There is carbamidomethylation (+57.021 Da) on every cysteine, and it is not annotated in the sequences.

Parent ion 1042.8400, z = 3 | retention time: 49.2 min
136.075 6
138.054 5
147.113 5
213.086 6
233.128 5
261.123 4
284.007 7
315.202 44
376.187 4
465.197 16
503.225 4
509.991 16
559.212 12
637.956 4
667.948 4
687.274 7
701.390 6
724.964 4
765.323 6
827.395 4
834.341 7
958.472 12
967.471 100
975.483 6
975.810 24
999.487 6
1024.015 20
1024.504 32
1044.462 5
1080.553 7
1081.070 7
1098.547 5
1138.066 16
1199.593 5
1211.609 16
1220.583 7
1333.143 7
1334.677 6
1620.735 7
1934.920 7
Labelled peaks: 147.113 [y1]; 315.202 [y3]; 701.390 [y6]; 1098.547 [y11]; 1199.593 [y12]; 967.471 [y20^2]; 1024.015 [y21^2]; 1080.553 [y22^2]; 1138.066 [y23^2]; 1211.609 [y24^2]; 1024.504 [y10-NH3]; 958.472 [y20-H2O^2]; 559.212 [b6-NH3]; 687.274 [b7-NH3]; 834.341 [b8-NH3]; 233.128 [internal PY-CO]; 261.123 [internal PY]; 376.187 [internal FDI]; 503.225 [internal PYNQ]; 765.323 [internal PYNQFD]; 136.075 [imm Y]
Best candidate: GGSPYNQFDIIPGDTLGGHTGPAGDSWLPAK as its M+1 isotope [moderate]; or GGSPYN[+0.9840]QFDIIPGDTLGGHTGPAGDSWLPAK [very weak]
Taxon: Homo sapiens

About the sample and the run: The sample analysed here came from Homo sapiens. Digestion enzyme: trypsin. Fragment ions were generated by HCD.